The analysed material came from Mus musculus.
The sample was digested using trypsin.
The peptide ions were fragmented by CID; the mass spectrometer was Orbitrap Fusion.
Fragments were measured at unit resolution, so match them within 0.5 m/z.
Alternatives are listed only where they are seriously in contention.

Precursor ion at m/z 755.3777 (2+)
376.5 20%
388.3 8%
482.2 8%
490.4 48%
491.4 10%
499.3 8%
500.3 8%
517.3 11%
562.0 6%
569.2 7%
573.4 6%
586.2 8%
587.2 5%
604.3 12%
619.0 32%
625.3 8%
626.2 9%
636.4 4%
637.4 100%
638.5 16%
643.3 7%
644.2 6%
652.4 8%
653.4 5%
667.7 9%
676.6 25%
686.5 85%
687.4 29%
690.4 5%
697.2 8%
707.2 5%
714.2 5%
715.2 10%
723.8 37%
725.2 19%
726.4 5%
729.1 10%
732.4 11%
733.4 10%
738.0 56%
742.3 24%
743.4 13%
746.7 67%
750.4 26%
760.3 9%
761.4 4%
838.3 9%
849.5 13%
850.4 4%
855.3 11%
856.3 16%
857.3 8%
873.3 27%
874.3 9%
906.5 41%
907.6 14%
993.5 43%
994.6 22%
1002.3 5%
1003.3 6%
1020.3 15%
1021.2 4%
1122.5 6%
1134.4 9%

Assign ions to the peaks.
637.4 y3, 746.7 precursor-H2O²⁺, 490.4 y2, 993.5 y7, 906.5 y6, 873.3 b9, 750.4 y4, 676.6 y10²⁺, 742.3 b8-H2O, 994.6 y7 isotope, 376.5 y1, 856.3 b9-NH3, 638.5 y3 isotope, 1020.3 b10, 907.6 y6 isotope, 743.4 b8-H2O isotope, 849.5 y5, 604.3 b6, 855.3 b9-H2O, 732.4 y4-H2O or a8, 517.3 b5, 491.4 y2 isotope, 1134.4 b11, 760.3 b8, 874.3 b9 isotope, 586.2 b6-H2O, 857.3 b9-NH3 isotope, 500.3 b5-NH3, 499.3 b5-H2O, 643.3 b7-H2O, 1122.5 y8, 562.0 y8²⁺, 1003.3 b10-NH3, 1002.3 b10-H2O, 1021.2 b10 isotope, 761.4 b8 isotope, 850.4 y5 isotope

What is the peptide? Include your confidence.
SANDESGVIM[Oxidation]NK[TMT6plex]
Estimated probability: 99%
Other contenders: none found